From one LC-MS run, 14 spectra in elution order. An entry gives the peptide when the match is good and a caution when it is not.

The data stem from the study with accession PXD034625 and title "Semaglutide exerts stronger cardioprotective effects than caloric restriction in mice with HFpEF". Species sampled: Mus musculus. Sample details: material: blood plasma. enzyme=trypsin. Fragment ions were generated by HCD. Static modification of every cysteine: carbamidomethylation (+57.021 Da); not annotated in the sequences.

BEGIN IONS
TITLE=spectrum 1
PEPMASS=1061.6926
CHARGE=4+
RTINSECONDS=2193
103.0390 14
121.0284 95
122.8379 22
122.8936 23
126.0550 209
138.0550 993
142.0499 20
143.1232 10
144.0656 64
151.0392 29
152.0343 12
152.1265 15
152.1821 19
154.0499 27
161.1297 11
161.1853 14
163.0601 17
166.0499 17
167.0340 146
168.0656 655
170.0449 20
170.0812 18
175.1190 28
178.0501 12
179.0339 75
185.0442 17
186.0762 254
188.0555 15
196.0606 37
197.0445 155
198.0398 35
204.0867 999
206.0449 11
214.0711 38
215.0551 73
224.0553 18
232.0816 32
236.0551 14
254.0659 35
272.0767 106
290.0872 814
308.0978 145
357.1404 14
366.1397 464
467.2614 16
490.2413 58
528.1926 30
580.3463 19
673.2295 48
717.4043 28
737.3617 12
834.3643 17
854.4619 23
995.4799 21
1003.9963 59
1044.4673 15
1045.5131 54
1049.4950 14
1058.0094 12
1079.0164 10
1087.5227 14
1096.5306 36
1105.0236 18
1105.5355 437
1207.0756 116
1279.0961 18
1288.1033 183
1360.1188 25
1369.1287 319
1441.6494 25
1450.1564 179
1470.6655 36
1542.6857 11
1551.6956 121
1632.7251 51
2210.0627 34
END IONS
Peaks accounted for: 175.12: y1 +R | 490.24: y3 +WE | 467.26: b4 | 580.35: b5 +I | 717.40: b6 +H | 854.46: b7 +H | 138.06: HexNAc fragment | 144.07: HexNAc fragment | 168.07: HexNAc-2H2O | 186.08: HexNAc-H2O | 204.09: HexNAc | 290.09: NeuGc-H2O | 308.10: NeuGc | 366.14: HexHexNAc | 528.19: Hex2HexNAc | 737.36: Y1^3 | 1004.00: Y0^2 | 1105.54: Y1^2 | 1207.08: Y2^2 | 1288.10: Y3^2 | 1369.13: Y4^2 | 1450.16: Y5^2 | 2210.06: Y1
ID: LPQQIHHYLN[+2236.7623]ASDWER [0.90]
Elemental formula: C174H267N33O89 | Calculated mass: 4242.7381 Da | Precursor error: +0.7 ppm | Residues the ladder does not order: L1-Q4, Y8-D13, W14-E15

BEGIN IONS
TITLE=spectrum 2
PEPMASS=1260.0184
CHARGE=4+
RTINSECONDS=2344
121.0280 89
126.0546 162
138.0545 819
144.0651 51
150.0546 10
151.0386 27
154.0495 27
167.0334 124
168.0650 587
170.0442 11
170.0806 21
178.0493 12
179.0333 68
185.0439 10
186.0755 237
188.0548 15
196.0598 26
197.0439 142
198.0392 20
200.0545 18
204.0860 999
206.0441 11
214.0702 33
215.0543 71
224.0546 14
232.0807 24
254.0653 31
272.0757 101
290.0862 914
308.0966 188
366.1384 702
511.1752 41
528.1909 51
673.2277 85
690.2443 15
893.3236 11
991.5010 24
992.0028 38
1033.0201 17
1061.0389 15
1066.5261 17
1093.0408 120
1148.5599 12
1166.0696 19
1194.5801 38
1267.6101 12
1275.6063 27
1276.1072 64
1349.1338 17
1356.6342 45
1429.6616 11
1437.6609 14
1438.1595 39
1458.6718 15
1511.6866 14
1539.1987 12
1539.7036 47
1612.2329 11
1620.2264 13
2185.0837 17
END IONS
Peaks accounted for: -
ID: no confident match

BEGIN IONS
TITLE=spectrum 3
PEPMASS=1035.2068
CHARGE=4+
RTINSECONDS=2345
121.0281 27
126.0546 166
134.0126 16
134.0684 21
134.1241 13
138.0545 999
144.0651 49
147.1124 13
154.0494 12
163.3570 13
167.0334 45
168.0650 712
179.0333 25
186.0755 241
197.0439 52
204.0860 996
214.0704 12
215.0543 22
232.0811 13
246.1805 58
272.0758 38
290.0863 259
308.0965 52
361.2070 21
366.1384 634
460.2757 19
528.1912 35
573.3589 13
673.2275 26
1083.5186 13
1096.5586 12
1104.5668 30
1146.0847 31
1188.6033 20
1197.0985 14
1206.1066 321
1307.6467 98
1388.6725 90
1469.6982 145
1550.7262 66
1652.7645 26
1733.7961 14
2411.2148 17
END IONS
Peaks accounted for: 147.11: y1 +K | 246.18: y2 +V | 361.21: y3 +D | 460.28: y4 +V | 573.36: y5 +I | 138.05: HexNAc fragment | 144.07: HexNAc fragment | 168.07: HexNAc-2H2O | 186.08: HexNAc-H2O | 204.09: HexNAc | 290.09: NeuGc-H2O | 308.10: NeuGc | 366.14: HexHexNAc | 528.19: Hex2HexNAc | 1104.57: Y0^2 | 1206.11: Y1^2 | 1307.65: Y2^2 | 1388.67: Y3^2 | 1469.70: Y4^2 | 1550.73: Y5^2 | 2411.21: Y1
ID: IN[+1929.6719]VSYTGERPSSNMVIVDVK [0.90]
Elemental formula: C168H277N31O86S | Calculated mass: 4136.7976 Da | Precursor error: +0.1 ppm | Residues the ladder does not order: I1-V15

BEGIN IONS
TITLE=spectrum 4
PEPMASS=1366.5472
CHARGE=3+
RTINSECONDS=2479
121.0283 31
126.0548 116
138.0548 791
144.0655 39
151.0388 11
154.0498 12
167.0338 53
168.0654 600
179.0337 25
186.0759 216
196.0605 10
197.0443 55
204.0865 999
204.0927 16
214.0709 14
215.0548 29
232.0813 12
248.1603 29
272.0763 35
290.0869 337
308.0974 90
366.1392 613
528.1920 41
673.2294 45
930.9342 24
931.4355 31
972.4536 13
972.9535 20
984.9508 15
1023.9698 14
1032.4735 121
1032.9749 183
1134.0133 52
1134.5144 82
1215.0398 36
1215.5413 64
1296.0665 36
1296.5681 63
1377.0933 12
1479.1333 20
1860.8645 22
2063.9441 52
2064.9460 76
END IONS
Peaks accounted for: -
ID: not identified

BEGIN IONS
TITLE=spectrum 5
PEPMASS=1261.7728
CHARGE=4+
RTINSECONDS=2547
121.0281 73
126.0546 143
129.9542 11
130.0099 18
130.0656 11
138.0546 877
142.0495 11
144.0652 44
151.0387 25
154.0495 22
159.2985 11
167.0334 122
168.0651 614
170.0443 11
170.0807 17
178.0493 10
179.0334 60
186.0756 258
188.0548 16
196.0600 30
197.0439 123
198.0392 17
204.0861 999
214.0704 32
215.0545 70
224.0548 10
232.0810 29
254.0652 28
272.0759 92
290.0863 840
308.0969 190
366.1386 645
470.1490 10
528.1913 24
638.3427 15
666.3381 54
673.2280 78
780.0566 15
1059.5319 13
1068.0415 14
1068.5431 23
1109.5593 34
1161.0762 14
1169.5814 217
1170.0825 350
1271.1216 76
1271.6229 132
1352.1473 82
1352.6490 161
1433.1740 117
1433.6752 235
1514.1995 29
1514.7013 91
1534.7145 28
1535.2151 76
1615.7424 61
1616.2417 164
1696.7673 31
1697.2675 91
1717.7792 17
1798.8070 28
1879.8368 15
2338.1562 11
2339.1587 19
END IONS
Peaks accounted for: -
ID: unknown

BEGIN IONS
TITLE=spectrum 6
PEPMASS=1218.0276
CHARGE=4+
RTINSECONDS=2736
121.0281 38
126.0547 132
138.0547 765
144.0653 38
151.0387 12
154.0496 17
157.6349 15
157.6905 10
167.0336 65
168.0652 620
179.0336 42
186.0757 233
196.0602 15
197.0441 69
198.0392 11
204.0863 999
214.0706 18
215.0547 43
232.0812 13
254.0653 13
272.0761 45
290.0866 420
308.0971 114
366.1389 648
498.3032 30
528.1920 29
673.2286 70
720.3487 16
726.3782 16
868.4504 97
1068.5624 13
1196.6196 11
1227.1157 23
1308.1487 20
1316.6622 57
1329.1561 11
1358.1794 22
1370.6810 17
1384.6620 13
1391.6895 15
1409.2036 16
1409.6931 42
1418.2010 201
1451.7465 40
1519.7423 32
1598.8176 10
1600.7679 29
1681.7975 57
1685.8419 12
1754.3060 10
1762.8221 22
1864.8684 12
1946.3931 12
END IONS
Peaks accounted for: 498.30: y4 | 868.45: y8 | 1068.56: y10 +SL | 1196.62: y11 +Q | 1451.75: y14 +PSA | 726.38: y14^2 | 1598.82: y15 +F | 1685.84: y16 +S | 720.35: b6 | 138.05: HexNAc fragment | 144.07: HexNAc fragment | 168.07: HexNAc-2H2O | 186.08: HexNAc-H2O | 204.09: HexNAc | 290.09: NeuGc-H2O | 308.10: NeuGc | 366.14: HexHexNAc | 528.19: Hex2HexNAc | 1316.66: Y0^2 | 1418.20: Y1^2 | 1519.74: Y2^2 | 1600.77: Y3^2 | 1681.80: Y4^2 | 1762.82: Y5^2
ID: CFANKVNLSFPSAQSLPASDTHLK carrying about 2237 Da of N-glycan of unsettled composition [0.90]

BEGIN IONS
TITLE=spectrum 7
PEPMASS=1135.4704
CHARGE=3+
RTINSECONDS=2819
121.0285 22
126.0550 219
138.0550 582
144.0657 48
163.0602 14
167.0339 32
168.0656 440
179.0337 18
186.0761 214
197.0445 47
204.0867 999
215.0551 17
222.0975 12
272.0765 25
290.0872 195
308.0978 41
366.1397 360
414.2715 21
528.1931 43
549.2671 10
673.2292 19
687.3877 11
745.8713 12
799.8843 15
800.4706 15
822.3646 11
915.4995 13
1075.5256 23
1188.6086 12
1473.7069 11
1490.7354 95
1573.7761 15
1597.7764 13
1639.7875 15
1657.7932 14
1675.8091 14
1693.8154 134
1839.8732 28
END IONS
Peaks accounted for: 414.27: y4 | 687.39: y6 +CI | 800.47: y7 +L | 915.50: y8 +D | 1075.53: y9 +C | 1188.61: y10 +L | 138.06: HexNAc fragment | 144.07: HexNAc fragment | 168.07: HexNAc-2H2O | 186.08: HexNAc-H2O | 204.09: HexNAc | 290.09: NeuGc-H2O | 308.10: NeuGc | 366.14: HexHexNAc | 528.19: Hex2HexNAc | 745.87: Y0^2 | 1490.74: Y0 | 1693.82: Y1 | 1839.87: Y1+Fuc
ID: N[+1913.6770]STLCDLCIGPLK [0.90]
Elemental formula: C135H226N22O74S2 | Calculated mass: 3403.4039 Da | Precursor error: -4.3 ppm | Residues the ladder does not order: N1-T3, C8-I9, G10-K13

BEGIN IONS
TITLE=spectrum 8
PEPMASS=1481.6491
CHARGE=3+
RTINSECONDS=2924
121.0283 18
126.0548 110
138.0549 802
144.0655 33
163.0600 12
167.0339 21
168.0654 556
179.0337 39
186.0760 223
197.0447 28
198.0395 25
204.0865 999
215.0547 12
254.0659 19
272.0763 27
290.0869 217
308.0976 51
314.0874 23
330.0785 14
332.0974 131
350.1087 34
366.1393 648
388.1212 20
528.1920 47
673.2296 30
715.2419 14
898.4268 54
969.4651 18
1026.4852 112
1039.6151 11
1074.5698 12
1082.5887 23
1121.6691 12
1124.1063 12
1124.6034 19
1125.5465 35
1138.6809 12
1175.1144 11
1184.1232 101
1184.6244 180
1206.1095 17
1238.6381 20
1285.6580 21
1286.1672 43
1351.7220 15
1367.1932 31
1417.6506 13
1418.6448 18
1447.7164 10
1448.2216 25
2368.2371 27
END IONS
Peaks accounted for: 898.43: y8 | 969.47: y9 +A | 1026.49: y10 +G | 1125.55: y11 +V | 1238.64: y12 +L | 1351.72: y13 +L | 1039.62: b10 | 1138.68: b11 +V | 138.05: HexNAc fragment | 144.07: HexNAc fragment | 168.07: HexNAc-2H2O | 186.08: HexNAc-H2O | 204.09: HexNAc | 290.09: NeuGc-H2O | 308.10: NeuGc | 366.14: HexHexNAc | 528.19: Hex2HexNAc | 1082.59: Y0^2 | 1184.12: Y1^2 | 1285.66: Y2^2 | 1447.72: Y4^2 | 1184.62: Y1^2+i | 1286.17: Y2^2+i | 1448.22: Y4^2+i
ID: VN[+2277.7888]GTLTQVLLVGAPTHDDVSK with an M+1 precursor [0.90]
Elemental formula: C180H297N33O95 | Calculated mass: 4440.9424 Da | Residues the ladder does not order: V1-V8, P14-K21

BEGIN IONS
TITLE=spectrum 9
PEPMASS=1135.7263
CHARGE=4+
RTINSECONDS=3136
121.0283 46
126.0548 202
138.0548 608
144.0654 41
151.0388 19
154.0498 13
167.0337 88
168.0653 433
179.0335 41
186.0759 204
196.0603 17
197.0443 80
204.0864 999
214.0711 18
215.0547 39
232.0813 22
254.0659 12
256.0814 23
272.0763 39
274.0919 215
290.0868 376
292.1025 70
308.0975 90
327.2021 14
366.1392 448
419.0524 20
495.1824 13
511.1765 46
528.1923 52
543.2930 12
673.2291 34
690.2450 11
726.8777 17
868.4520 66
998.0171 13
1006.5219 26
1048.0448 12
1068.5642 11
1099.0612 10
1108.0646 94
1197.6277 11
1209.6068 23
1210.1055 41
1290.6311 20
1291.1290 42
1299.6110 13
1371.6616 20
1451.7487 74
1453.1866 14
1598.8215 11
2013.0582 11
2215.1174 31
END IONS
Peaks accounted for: 868.45: y8 | 1068.56: y10 +SL | 1451.75: y14 | 1598.82: y15 +F | 327.20: b3 +VNL | 543.29: b5-H2O | 138.05: HexNAc fragment | 144.07: HexNAc fragment | 168.07: HexNAc-2H2O | 186.08: HexNAc-H2O | 204.09: HexNAc | 274.09: NeuAc-H2O | 290.09: NeuGc-H2O | 292.10: NeuAc | 308.10: NeuGc | 366.14: HexHexNAc | 528.19: Hex2HexNAc | 1006.52: Y0^2 | 1108.06: Y1^2 | 1209.61: Y2^2 | 1290.63: Y3^2 | 1371.66: Y4^2 | 2215.12: Y1 | 1210.11: Y2^2+i | 1291.13: Y3^2+i
ID: VN[+2527.8577]LSFPSAQSLPASDTHLK [0.90]
Elemental formula: C184H295N31O100 | Calculated mass: 4538.8951 Da | Precursor error: -4.2 ppm | Residues the ladder does not order: V1-L3, P6-Q9, S10-L11, P12-K19

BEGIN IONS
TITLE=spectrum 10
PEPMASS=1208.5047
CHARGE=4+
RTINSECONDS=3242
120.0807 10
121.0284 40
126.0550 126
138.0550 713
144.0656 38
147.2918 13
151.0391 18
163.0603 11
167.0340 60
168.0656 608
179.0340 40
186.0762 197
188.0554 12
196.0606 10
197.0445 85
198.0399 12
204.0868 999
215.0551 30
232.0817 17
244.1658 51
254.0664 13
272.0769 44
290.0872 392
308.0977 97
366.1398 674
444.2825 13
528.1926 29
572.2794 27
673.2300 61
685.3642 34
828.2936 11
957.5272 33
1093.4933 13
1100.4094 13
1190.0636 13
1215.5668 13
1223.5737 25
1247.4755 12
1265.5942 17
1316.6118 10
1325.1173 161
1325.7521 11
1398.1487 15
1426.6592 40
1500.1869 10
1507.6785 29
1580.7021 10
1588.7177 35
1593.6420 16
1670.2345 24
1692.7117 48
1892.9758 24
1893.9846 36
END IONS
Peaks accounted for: 244.17: y2 +PK | 444.28: y4 +TV | 828.29: b8 | 1100.41: b12 | 1247.48: b13 +F | 1593.64: b16 +AFQ | 1692.71: b17 +V | 1093.49: b22-NH3^2 | 138.06: HexNAc fragment | 144.07: HexNAc fragment | 168.07: HexNAc-2H2O | 186.08: HexNAc-H2O | 204.09: HexNAc | 290.09: NeuGc-H2O | 308.10: NeuGc | 366.14: HexHexNAc | 528.19: Hex2HexNAc | 1223.57: Y0^2 | 1325.12: Y1^2 | 1398.15: Y1+Fuc^2 | 1426.66: Y2^2 | 1507.68: Y3^2 | 1588.72: Y4^2 | 120.08: F immonium
ID: GVDSCHGDSGGAFAFQVPN[+2382.8202]VTVPK with an M+2 precursor [0.90]
Elemental formula: C196H306N36O102S | Calculated mass: 4827.9585 Da | Residues the ladder does not order: G1-D8, S9-A12, A14-Q16, P18-V20, T21-V22, P23-K24

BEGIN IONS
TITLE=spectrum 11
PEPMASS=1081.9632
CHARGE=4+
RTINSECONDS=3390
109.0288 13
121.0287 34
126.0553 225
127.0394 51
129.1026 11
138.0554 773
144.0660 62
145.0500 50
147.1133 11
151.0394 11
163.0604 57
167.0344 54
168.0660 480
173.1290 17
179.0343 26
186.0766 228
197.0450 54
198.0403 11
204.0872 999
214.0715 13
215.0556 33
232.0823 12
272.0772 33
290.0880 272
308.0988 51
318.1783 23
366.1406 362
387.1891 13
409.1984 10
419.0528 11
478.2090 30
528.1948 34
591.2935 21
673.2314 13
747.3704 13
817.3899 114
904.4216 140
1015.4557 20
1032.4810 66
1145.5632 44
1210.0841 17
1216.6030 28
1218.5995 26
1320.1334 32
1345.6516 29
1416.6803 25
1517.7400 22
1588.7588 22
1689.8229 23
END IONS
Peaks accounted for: 147.11: y1 +K | 318.18: y3 +GN | 478.21: y4 +C | 591.29: y5 +L | 817.39: y7 +PE | 409.20: y7^2 | 904.42: y8 +S | 1032.48: y9 +Q | 1145.56: y10 +L | 1216.60: y11 +A | 1345.65: y12 +E | 1416.68: y13 +A | 1517.74: y14 +T | 1588.76: y15 +A | 1689.82: y16 +T | 387.19: b4 | 747.37: b7 +VNF | 129.10: y1-H2O | 1015.46: y9-NH3 | 173.13: a2 | 138.06: HexNAc fragment | 144.07: HexNAc fragment | 168.07: HexNAc-2H2O | 186.08: HexNAc-H2O | 204.09: HexNAc | 290.09: NeuGc-H2O | 308.10: NeuGc | 366.14: HexHexNAc | 528.19: Hex2HexNAc | 1218.60: Y0^2 | 1320.13: Y1^2
ID: SLGEVN[+1888.6454]FTATAEALQSPELCGNK [0.90]
Elemental formula: C174H282N32O92S | Calculated mass: 4323.8092 Da | Precursor error: +3.3 ppm | Residues the ladder does not order: S1-E4, V5-F7, P17-E18, G21-N22

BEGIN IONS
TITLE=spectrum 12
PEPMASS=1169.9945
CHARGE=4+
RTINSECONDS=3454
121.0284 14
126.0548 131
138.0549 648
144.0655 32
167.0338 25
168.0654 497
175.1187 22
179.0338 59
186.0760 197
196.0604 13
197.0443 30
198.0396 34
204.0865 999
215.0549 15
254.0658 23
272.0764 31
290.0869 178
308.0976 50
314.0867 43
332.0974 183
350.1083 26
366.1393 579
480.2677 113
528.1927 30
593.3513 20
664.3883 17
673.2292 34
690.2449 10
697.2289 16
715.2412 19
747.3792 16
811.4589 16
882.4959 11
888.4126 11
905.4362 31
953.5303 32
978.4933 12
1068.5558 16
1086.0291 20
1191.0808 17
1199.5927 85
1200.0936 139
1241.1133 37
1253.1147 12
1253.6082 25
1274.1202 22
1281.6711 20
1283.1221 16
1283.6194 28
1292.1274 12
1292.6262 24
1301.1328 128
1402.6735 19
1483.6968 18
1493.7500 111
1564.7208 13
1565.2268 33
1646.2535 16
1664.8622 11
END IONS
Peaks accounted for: 175.12: y1 +R | 480.27: y4 +PAH | 593.35: y5 +L | 664.39: y6 +A | 811.46: y7 +F | 882.50: y8 +A | 953.53: y9 +A | 1068.56: y10 +D | 1281.67: y12 +NV | 1493.75: y14 +PD | 747.38: y14^2 | 1086.03: y21^2 | 905.44: b9 | 888.41: b9-NH3 | 138.05: HexNAc fragment | 144.07: HexNAc fragment | 168.07: HexNAc-2H2O | 186.08: HexNAc-H2O | 204.09: HexNAc | 290.09: NeuGc-H2O | 308.10: NeuGc | 366.14: HexHexNAc | 528.19: Hex2HexNAc | 1199.59: Y0^2 | 1301.13: Y1^2 | 1402.67: Y2^2 | 1483.70: Y3^2 | 1564.72: Y4^2 | 1200.09: Y0^2+i | 1565.23: Y4^2+i
ID: N[+2277.7888]ISEGFSGIPDNVDAAFALPAHR with an M+1 precursor [0.90]
Elemental formula: C192H299N37O97 | Calculated mass: 4674.9601 Da | Residues the ladder does not order: N1-I2, S3-I9, P10-D11, N12-V13, P20-H22

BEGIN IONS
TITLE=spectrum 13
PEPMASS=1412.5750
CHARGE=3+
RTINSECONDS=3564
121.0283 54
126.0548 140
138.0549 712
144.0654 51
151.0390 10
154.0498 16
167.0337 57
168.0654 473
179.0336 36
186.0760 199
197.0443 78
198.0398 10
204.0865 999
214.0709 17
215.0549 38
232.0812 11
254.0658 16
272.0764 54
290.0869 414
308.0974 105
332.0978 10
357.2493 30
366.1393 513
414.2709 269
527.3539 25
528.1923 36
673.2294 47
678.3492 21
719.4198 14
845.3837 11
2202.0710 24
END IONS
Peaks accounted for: -
ID: none found

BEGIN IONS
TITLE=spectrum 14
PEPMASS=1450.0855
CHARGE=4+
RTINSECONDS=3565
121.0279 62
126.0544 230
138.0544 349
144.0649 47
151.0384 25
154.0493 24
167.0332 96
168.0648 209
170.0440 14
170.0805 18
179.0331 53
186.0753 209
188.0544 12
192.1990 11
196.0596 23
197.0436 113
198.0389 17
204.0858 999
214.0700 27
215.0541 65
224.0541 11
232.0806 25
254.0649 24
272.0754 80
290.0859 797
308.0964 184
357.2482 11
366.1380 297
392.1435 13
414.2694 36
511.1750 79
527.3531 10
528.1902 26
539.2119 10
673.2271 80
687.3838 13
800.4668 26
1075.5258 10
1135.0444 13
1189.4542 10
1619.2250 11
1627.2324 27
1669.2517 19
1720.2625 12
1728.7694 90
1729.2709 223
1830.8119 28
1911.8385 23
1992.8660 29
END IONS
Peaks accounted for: 357.25: y3 +PLK | 414.27: y4 +G | 527.35: y5 +I | 687.38: y6 +C | 800.47: y7 +L | 1075.53: y9 +CD | 392.14: b3 +FDE | 539.21: b4 +F | 1189.45: b10 | 138.05: HexNAc fragment | 144.06: HexNAc fragment | 168.06: HexNAc-2H2O | 186.08: HexNAc-H2O | 204.09: HexNAc | 290.09: NeuGc-H2O | 308.10: NeuGc | 366.14: HexHexNAc | 528.19: Hex2HexNAc | 1627.23: Y0^2 | 1728.77: Y1^2 | 1729.27: Y1^2+i
ID: FDEFFSQGCAPGYEKN[+2543.8526]STLCDLCIGPLK [0.90]
Elemental formula: C238H366N42O118S3 | Calculated mass: 5796.3092 Da | Precursor error: +0.6 ppm | Residues the ladder does not order: F1-E3, F5-A10, P11-L19, C20-D21, P26-K28